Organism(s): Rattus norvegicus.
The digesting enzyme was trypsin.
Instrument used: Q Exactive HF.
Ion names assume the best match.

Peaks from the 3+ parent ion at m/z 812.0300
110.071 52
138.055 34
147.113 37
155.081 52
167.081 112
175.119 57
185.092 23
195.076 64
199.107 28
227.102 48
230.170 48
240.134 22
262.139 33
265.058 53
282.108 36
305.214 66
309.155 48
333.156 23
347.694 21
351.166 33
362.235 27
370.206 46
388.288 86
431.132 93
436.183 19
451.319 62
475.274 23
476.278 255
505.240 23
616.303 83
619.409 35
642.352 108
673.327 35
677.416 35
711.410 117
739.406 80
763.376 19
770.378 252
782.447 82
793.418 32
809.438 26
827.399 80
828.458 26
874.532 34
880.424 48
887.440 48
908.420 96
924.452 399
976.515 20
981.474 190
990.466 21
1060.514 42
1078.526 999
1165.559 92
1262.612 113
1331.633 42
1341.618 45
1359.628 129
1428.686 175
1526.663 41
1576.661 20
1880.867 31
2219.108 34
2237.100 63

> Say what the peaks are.
175.119 → y1+
616.303 → y6+
673.327 → y7+
770.378 → y8+
827.399 → y9+
924.452 → y10+
981.474 → y11+
1078.526 → y12+
1165.559 → y13+
1262.612 → y14+
1526.663 → y16+
362.235 → b1+
476.278 → b2+
908.420 → b6+
1060.514 → y12-H2O+
1331.633 → y15-H3PO4+
1428.686 → y16-H3PO4+
642.352 → b4-H3PO4+
739.406 → b5-H3PO4+
880.424 → a6+
155.081 → int. PG
167.081 → int. PS-H2O
185.092 → int. PS
265.058 → int. PS[Phospho]
309.155 → int. PGPG
305.214 → tag ion

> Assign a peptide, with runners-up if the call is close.
* [TMTpro]-GNPS[Phospho]PAPS[Phospho]PSPGPGPGPGASER - near certain, 98%

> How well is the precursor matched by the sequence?
Theory gives m/z 812.0302; the error is then -0.2 ppm.